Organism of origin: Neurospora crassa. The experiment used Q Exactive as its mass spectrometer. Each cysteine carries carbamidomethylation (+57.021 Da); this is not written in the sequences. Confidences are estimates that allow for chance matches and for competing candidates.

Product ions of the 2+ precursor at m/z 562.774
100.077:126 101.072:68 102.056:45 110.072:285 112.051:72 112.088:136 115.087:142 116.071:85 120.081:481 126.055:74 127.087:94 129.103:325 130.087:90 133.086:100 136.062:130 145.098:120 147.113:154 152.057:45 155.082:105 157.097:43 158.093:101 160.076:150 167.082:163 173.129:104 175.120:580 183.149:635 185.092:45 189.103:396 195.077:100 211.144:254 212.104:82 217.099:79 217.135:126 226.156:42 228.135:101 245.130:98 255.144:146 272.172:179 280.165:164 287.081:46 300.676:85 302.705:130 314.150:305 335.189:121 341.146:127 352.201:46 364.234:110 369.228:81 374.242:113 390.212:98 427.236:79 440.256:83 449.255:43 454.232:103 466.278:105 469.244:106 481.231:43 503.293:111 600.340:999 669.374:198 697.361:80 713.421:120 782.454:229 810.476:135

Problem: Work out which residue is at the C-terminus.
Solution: K, lysine.

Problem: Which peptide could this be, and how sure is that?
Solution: S[Phospho]FPLPENLK
Confidence: very high

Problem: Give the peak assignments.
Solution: imm. E 102.056, imm. F 120.081, y1-18 129.103, y1-17 130.087, y1 147.113, b2-98 217.099, a2 287.081, y5^2+ 300.676, b3-98 314.150, internal-PEN 341.146, y3 374.242, b4-98 427.236, internal-LPEN 454.232, y4 503.293, y5 600.340, y6 713.421, y7 810.476

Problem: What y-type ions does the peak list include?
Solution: y1, y3, y4, y5, y6 and y7.

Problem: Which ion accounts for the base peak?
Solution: The signal at m/z 600.340 corresponds to y5, namely the last 5 residues (PENLK), charge 1+.